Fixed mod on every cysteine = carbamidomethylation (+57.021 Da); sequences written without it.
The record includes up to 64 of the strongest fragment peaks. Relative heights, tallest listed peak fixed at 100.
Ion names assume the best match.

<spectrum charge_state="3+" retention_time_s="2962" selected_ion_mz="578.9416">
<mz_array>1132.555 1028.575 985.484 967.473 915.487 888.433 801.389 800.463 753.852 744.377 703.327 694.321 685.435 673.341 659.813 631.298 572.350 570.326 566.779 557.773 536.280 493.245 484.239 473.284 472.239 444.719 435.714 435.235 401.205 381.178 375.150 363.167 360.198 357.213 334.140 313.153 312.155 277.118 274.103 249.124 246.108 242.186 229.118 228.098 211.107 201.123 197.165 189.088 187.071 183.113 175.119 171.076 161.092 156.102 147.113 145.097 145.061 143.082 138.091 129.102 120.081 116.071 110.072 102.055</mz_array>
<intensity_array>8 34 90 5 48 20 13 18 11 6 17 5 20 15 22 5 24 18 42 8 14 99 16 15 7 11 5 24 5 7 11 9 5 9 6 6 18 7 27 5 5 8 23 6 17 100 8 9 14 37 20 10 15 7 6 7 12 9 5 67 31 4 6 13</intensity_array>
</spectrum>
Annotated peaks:
102.055	a1
110.072	immonium H
120.081	immonium F
145.061	internal SG
161.092	internal TS-CO
171.076	internal TS-H2O
175.119	y1
187.071	internal GE
189.088	internal TS
201.123	a2
211.107	b2-H2O
228.098	internal TSG-H2O
229.118	b2
246.108	internal TSG
249.124	internal EF-CO
274.103	internal SGE
277.118	internal EF
312.155	b3-H2O
334.140	internal GEF
375.150	internal TSGE
401.205	y7(2+)
435.235	y3
435.714	y8-H2O(2+)
444.719	y8(2+)
484.239	y9-H2O(2+)
493.245	y9(2+)
536.280	y4
557.773	y10-H2O(2+)
566.779	y10(2+)
631.298	y11(2+)
659.813	y12(2+)
673.341	y5
694.321	y13-H2O(2+)
703.327	y13(2+)
744.377	y6
753.852	y14(2+)
888.433	y8
967.473	y9-H2O
985.484	y9
1132.555	y10
Top hit: EVTSGEFPSGAHTPYR - confident, 99%
Error: +1.2 ppm | Matched intensity: 67% | Cleavages seen: 13 of 15 | Precursor neutral mass: 1733.803 Da | Residues whose order the peaks leave open: E1-V2, P14-Y15

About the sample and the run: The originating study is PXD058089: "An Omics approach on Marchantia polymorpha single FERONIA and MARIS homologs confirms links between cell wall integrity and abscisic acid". Organism(s): Marchantia polymorpha. The sample: run type: fraction series; material: thallus with rhizoids; pooled conditions: Tak-1, Tak-2, Mpfer-1, Mpmri-1; extract: strong cation exchange fractionation; fraction: SCX fraction 8. Protease for the digest: trypsin. Fragmentation by HCD; spectra measured on Q Exactive Plus.